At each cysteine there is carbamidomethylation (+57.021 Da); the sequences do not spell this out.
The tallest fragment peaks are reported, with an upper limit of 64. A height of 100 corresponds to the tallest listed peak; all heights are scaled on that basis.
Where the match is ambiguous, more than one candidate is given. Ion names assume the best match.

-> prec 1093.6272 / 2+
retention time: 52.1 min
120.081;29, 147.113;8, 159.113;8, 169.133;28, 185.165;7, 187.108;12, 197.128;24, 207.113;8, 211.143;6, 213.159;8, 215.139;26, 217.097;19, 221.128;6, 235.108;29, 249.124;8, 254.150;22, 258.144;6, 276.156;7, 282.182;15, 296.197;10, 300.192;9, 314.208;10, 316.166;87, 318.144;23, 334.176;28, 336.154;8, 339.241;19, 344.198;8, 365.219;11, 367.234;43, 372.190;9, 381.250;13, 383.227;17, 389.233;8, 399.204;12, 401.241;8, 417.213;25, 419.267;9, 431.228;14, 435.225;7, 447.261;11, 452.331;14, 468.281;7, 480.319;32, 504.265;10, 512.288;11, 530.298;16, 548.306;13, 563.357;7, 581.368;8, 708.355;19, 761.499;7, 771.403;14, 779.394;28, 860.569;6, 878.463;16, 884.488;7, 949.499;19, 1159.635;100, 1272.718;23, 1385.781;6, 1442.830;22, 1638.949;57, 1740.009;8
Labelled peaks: 147.113 = y1+ +K | 276.156 = y2+ +E | 504.265 = y4+ +DI | 708.355 = y6+ +GF | 779.394 = y7+ +A | 878.463 = y8+ +V | 949.499 = y9+ +A | 1159.635 = y11+ +PI | 1272.718 = y12+ +L | 1442.830 = y14+ +GL | 1638.949 = y16+ +PV | 1740.009 = y17+ +T | 235.108 = b2+ +FS | 334.176 = b3+ +V | 447.261 = b4+ +L | 548.306 = b5+ +T | 258.144 = y2-H2O+ | 217.097 = b2-H2O+ | 316.166 = b3-H2O+ | 530.298 = b5-H2O+ | 207.113 = a2+ | 419.267 = a4+ | 159.113 = SV-CO internal | 169.133 = PV-CO internal | 185.165 = VL-CO internal | 187.108 = SV internal | 197.128 = PV internal | 211.143 = LP internal | 213.159 = VL internal | 215.139 = LT internal | 254.150 = PVG internal | 282.182 = PIA internal | 296.197 = VLT-H2O internal | 300.192 = SVL internal | 314.208 = VLT internal | 367.234 = PVGL internal | 381.250 = GLLP internal | 401.241 = SVLT internal | 480.319 = PVGLL internal | 120.081 = imm(F)
Proposed peptides:
1) FSVLTPVGLLPIAVAGFDIEK - 99%
Mods: none | Chemical formula: C105H168N22O28 | Monoisotopic mass: 2185.2398 Da | Precursor mass error: +0.0 ppm | Explained intensity: 76% | Bonds covered: 14 of 20 | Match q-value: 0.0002 | Residues the ladder does not order: F1-S2, P6-V7, G8-L9, P11-I12, G16-F17, D18-I19

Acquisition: Protease: trypsin. The instrument in this experiment was Q Exactive HF; ions were fragmented by HCD.